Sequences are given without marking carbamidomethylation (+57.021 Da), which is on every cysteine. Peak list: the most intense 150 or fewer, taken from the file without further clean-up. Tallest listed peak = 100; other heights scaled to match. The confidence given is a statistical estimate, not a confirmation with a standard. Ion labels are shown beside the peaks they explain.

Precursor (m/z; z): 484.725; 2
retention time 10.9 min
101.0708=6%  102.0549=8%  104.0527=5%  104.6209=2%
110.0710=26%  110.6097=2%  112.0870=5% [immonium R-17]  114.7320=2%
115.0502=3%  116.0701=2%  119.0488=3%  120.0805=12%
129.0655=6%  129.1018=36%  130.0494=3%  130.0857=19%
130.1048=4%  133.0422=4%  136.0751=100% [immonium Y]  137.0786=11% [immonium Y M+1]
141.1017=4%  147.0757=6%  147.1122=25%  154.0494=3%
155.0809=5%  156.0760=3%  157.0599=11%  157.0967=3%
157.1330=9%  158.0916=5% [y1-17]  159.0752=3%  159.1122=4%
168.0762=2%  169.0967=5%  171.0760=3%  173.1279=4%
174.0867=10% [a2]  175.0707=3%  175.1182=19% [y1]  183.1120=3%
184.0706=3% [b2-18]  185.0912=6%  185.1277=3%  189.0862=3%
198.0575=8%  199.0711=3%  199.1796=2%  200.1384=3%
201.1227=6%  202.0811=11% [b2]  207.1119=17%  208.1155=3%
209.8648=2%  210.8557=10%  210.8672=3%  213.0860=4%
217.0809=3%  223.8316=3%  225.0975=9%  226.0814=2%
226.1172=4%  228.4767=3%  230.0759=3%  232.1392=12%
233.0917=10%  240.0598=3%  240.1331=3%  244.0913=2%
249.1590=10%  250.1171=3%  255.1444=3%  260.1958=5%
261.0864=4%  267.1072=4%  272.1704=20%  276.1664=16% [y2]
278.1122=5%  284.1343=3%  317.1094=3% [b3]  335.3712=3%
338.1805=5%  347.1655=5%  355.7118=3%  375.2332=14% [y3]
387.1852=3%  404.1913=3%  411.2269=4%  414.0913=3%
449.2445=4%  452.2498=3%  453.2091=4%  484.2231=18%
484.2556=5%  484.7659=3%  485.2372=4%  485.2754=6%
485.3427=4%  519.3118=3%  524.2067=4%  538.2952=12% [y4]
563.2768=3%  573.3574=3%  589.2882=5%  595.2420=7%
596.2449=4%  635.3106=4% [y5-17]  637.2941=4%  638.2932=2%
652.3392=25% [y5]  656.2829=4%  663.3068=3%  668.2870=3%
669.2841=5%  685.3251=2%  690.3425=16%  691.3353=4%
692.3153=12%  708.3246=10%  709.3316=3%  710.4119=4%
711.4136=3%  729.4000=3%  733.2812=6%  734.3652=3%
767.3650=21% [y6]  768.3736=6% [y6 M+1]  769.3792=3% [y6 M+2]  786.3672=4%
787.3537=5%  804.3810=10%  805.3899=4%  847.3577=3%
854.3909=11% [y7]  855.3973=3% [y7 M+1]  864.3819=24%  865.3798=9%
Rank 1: NSDNYVTR
Est. probability: 0.99
Modifications: none; Calculated mass: 967.4359 Da; Share of listed intensity explained: 29%; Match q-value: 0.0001; From protein: Calcium-binding protein 39-like (LOC116294103, A0A6P8HMB5); Protein positions: 218-225; Neutral mass: 967.435 Da; Specificity: one end was not made by the enzyme; Order not shown by the fragments: none

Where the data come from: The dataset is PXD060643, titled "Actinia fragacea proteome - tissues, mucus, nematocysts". This one is from Actinia fragacea. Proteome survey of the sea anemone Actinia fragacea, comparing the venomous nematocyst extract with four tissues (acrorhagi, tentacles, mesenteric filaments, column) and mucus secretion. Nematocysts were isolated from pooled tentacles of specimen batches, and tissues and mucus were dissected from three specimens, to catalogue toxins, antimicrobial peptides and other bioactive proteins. Conditions of this sample: extract: SDT buffer protein extract, trypsin digest. Proteolysis was carried out with trypsin. These are HCD spectra acquired on Q Exactive HF.